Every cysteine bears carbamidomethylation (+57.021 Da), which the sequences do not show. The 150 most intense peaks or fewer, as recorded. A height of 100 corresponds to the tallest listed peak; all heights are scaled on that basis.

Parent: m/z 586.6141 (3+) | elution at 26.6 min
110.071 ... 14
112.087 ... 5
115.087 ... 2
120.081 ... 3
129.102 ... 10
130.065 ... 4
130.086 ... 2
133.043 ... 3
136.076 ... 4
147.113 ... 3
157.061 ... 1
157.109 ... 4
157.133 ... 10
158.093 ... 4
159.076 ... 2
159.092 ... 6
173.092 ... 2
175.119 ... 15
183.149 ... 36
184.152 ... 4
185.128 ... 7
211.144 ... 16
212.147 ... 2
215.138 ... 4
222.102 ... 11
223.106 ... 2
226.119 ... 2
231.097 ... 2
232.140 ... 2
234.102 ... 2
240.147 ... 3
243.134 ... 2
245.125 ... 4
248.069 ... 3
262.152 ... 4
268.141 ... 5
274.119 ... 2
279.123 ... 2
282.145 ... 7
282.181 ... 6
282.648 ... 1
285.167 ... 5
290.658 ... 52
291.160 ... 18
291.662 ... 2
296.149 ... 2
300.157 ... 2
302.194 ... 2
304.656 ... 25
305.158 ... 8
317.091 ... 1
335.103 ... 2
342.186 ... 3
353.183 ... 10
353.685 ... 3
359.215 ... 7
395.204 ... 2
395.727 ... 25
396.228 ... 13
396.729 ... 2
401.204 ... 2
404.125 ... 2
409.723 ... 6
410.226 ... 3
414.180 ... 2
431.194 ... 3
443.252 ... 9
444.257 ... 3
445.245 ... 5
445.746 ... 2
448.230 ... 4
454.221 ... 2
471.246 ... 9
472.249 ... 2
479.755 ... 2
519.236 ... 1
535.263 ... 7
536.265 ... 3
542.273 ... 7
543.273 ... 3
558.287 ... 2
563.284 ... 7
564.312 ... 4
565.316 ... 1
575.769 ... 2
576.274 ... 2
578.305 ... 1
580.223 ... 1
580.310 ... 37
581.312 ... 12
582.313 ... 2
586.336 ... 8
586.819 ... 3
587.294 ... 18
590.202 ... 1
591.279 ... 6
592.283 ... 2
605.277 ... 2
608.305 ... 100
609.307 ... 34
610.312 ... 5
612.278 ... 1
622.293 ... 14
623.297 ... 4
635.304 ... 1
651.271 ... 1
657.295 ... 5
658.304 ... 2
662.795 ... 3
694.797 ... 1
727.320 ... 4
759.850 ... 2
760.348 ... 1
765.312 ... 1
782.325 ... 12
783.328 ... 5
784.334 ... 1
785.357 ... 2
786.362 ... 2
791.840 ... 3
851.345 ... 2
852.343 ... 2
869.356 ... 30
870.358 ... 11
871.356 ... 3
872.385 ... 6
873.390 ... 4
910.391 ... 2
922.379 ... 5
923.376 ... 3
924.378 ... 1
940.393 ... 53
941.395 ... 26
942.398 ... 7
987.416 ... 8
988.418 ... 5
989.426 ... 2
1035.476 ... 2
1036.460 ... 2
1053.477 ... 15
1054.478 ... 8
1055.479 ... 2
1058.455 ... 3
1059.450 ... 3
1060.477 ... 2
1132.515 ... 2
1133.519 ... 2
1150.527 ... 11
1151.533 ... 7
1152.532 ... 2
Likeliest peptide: RQWHPLASCSSWSR, firm, 99%
Modified residues: only the fixed ones | Elemental formula: C76H112N26O21S | Theoretical neutral mass: 1756.8216 Da | Mass error: -0.6 ppm | Explained intensity: 67% | Bonds covered: 12 of 13 | Observed mass: 1756.820 Da | Stretches of unproven order: R1-Q2
Identified fragments: y1 175.119; y2 262.152; y3 448.230; y4 535.263; y5 622.293; y6 782.325; y7 869.356; y8 940.393; y9 1053.477; y10 1150.527; y10 2+ 575.769; b2 285.167; b3 471.246; b4 608.305; b4 2+ 304.656; b5 2+ 353.183; b6 2+ 409.723; b7 2+ 445.245; y1-H2O 157.109; y1-NH3 158.093; y2-NH3 245.125; y7-H2O 851.345; y8-H2O 922.379; y9-H2O 1035.476; y9-NH3 1036.460; y10-H2O 1132.515; b2-NH3 268.141; b3-NH3 454.221; b4-NH3 591.279; b8-H2O 2+ 479.755; a3 443.252; a4 580.310; int LA-CO 157.133; int AS 159.076; int PL-CO 183.149; int LA 185.128; int PL 211.144; int SC 248.069; int SW 274.119; int PLA 282.181; int SCS-H2O 317.091; int SCS 335.103; imm(H) 110.071; imm(R-NH3) 112.087; imm(C(cam)) 133.043; imm(W) 159.092; int PL-CO 13C 184.152; int PL 13C 212.147; b4 2+ 13C 305.158; b5 2+ 13C 353.685; b6 2+ 13C 410.226; a3 13C 444.257; b7 2+ 13C 445.746; b3 13C 472.249; y4 13C 536.265; y10 2+ 13C 576.274; a4 13C 581.312; a4 13C2 582.313; b4-NH3 13C 592.283; b4 13C 609.307; b4 13C2 610.312; y5 13C 623.297; y6 13C 783.328; y6 13C2 784.334; y7-H2O 13C 852.343; y7 13C 870.358; y7 13C2 871.356; y8-H2O 13C 923.376; y8-H2O 13C2 924.378; y8 13C 941.395; y8 13C2 942.398; y9 13C 1054.478; y9 13C2 1055.479; y10-H2O 13C 1133.519; y10 13C 1151.533; y10 13C2 1152.532

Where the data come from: The sample: run type: standard. The fragmentation method was HCD. The peptides are synthetic standards.